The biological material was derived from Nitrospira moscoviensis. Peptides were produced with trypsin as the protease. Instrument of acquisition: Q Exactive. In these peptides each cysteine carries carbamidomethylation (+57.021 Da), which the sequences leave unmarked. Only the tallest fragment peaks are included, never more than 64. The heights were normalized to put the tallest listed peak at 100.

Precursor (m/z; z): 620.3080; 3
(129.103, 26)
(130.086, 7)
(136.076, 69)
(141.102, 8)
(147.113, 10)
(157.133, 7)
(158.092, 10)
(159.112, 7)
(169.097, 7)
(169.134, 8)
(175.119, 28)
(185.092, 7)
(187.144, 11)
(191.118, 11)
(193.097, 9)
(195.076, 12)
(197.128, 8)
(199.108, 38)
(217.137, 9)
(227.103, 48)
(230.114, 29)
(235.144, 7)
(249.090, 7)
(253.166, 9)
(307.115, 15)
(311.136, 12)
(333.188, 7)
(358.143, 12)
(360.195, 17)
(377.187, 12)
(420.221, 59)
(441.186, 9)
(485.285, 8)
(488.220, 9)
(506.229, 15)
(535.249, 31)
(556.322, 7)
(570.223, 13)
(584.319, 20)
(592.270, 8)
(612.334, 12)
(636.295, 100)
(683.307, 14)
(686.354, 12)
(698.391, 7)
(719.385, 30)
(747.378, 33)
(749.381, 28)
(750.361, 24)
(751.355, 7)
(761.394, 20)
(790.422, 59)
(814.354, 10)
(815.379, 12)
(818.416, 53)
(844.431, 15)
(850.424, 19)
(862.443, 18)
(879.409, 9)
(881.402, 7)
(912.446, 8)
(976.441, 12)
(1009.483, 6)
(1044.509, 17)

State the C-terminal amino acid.
R, that is, arginine.

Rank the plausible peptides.
TQVRFETM(+15.99)TLTDSTGR
ID confidence: secure

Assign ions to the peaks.
158.092 is y1-NH3 | 175.119 is y1 | 230.114 is b2 | 333.188 is y3 | 420.221 is y4 | 485.285 is b4 | 535.249 is y5 | 636.295 is y6 | 749.381 is y7 | 761.394 is b6 | 844.431 is b7-H2O | 850.424 is y8 | 862.443 is b7 | 1009.483 is b8
Probable co-eluting peptide: LREQGYAPEMIEM(+15.99)M(+15.99)K (3+), giving 147.113 is y1 | 441.186 is y3 | 570.223 is y4 | 584.319 is b5 | 683.307 is y5 | 747.378 is b6 | 814.354 is y6 | 818.416 is b7 | 1044.509 is b9